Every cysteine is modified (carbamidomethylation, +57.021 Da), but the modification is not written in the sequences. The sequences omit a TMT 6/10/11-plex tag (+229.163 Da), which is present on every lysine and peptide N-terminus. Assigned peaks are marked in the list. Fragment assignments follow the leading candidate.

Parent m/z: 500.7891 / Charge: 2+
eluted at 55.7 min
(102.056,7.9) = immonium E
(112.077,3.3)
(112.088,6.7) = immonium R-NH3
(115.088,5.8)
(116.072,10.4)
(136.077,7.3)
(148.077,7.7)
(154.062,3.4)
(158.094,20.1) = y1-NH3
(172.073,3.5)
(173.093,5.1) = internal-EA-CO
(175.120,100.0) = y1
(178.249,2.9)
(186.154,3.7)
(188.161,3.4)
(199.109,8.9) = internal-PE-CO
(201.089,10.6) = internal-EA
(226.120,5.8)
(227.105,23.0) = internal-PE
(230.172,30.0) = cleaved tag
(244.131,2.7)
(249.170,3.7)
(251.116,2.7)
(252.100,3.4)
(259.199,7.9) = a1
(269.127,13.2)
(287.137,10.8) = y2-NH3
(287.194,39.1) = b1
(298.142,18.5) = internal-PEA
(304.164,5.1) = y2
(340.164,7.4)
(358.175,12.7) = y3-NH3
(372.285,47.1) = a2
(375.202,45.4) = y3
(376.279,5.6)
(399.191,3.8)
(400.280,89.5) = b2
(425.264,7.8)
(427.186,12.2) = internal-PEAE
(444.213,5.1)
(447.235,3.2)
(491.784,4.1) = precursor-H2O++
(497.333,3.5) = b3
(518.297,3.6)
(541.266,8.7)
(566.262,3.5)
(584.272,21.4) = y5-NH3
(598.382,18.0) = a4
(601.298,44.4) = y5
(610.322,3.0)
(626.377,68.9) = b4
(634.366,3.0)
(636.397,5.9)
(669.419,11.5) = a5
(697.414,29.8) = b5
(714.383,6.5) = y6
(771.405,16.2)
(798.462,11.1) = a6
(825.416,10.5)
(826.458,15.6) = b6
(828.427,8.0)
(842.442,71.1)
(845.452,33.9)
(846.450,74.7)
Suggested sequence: GIPEAER
Confidence in the match: 99%
Chemical formula: C40[13C]4H74N11[15N]O14; Share of listed intensity explained: 67%; Backbone bonds with an ion: 6 of 6; Source protein: Extracellular solute-binding protein family 3 (Dhaf_2296, B8FT93); Residues the ladder does not order: none

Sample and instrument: In terms of species, the sample is from Desulfitobacterium hafniense DCB-2. Digestion: trypsin. How were the spectra acquired? On Orbitrap Fusion Lumos, using HCD.